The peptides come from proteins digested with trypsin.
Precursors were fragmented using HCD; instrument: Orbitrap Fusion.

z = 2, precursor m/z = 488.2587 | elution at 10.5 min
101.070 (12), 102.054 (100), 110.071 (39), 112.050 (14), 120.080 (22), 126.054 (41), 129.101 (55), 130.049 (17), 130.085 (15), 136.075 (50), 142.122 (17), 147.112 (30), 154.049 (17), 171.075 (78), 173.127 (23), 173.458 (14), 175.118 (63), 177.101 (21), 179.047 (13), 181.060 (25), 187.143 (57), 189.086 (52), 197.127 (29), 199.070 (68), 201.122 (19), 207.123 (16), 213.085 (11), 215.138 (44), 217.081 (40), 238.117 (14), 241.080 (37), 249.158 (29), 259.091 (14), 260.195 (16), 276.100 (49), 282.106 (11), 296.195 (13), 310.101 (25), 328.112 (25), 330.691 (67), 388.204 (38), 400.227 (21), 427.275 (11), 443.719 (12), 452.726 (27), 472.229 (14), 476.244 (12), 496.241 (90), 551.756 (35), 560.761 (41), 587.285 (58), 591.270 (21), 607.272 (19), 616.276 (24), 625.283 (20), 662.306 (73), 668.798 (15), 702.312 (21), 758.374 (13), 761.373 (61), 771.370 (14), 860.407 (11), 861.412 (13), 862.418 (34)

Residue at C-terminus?
Lysine, i.e. K.

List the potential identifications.
LTVADNSGAK (confidence 99%)

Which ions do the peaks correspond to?
662.306 y(7), 761.373 y(8), 187.143 a(2), 129.101 y(1)-H2O, 215.138 b(2), 862.418 y(9), 147.112 y(1), 197.127 b(2)-H2O, 591.270 y(6), 201.122 y(2)-NH3, 130.085 y(1)-NH3, 296.195 b(3)-H2O, 476.244 y(5)